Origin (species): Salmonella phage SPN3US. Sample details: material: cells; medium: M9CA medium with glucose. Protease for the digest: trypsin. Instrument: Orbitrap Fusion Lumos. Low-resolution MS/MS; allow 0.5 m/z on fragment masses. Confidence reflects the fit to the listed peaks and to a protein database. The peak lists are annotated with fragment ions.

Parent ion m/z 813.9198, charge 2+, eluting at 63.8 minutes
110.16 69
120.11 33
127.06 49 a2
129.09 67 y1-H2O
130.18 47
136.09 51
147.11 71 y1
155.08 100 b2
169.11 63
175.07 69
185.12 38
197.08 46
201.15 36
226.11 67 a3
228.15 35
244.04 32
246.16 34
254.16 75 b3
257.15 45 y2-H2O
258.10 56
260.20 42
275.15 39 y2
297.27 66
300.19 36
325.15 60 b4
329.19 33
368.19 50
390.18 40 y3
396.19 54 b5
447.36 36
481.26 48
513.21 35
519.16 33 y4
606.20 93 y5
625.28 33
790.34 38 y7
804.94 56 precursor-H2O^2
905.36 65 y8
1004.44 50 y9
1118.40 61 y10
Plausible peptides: {"GPVAALNVDALSEDQK": "very strong"}
Mods: none; Molecular formula: C69H115N19O26; Precursor error: -0.6 ppm; Matched intensity: 52%